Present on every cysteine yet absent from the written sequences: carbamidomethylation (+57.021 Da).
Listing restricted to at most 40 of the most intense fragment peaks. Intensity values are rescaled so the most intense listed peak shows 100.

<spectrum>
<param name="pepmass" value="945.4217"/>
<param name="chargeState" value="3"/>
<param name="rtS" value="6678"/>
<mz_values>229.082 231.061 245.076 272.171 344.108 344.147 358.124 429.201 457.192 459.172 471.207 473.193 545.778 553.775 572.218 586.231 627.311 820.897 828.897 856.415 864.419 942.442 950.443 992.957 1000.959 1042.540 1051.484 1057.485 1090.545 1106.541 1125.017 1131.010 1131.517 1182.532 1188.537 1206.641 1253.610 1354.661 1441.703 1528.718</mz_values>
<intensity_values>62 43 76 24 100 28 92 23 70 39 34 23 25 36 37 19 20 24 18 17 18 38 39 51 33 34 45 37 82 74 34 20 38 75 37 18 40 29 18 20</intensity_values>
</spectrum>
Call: [Acetyl]-ADEIDFTTGDAGASSTYPMQCSALRK (99%)
Modifications: acetylation on the N-terminus
Share of listed intensity explained: 49%
Taxon: Homo sapiens
Measured neutral mass: 2833.243 Da
Order not fixed by the main ion series: A1-D2, G9-D10, G12-A13, P18-K26
Annotated peaks: 229.082 = b2; 245.076 = int. DE; 358.124 = b3; 471.207 = b4; 545.778 = y9 2+; 586.231 = b5; 627.311 = y10 2+; 828.897 = y15 2+; 864.419 = y16 2+; 950.443 = y18 2+; 1000.959 = y19 2+; 1051.484 = y20 2+; 1090.545 = y9; 1125.017 = y21 2+; 1182.532 = y22 2+; 1253.610 = y10; 1354.661 = y11; 1441.703 = y12; 1528.718 = y13

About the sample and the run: The sample originates from Homo sapiens. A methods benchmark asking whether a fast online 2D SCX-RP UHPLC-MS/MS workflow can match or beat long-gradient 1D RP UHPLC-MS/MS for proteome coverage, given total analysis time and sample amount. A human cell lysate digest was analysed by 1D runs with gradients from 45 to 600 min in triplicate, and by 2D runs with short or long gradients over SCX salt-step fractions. The sample: run type: fraction series; material: cell lysate tryptic digest; method: 2D SCX-RP UHPLC-MS/MS, long gradients; fraction: SCX 10 mM salt step. The proteins underwent trypsin digestion. MS/MS fragmentation: HCD.